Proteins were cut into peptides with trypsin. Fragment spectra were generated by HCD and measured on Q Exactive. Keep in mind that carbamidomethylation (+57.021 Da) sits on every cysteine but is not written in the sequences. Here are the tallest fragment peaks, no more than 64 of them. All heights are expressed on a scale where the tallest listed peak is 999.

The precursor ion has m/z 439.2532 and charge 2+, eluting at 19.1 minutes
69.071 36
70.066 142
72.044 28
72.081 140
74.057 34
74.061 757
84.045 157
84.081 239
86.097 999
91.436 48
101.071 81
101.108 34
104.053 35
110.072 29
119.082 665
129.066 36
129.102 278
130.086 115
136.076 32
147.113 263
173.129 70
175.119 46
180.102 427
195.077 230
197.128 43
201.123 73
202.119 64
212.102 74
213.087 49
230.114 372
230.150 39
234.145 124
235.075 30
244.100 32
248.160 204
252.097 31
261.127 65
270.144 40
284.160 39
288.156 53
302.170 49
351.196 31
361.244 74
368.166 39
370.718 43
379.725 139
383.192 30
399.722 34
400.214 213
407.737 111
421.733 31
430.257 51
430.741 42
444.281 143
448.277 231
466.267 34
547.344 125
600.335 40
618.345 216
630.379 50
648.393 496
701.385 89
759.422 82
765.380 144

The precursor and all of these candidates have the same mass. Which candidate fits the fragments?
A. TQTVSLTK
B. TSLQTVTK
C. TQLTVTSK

A

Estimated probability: 99%
Identified fragments: y1 (147.113); y2 (248.160); y3 (361.244); y4 (448.277); y5 (547.344); y6 (648.393); b2 (230.114); y1-H2O (129.102); y1-NH3 (130.086); y2-H2O (230.150); y6-H2O (630.379); y7-NH3 (759.422); y7-H2O++ (379.725); b2-H2O (212.102); b2-NH3 (213.087); a1 (74.061); a2 (202.119); parent-NH3++ (430.741); internal-TV-CO (173.129); internal-TV (201.123); internal-TVS-H2O (270.144); internal-SLT-H2O (284.160); internal-TVS (288.156); internal-SLT (302.170); immonium V (72.081); immonium Q-NH3 (84.045); immonium K-NH3 (84.081); immonium L/I (86.097); immonium Q (101.071); immonium K (101.108)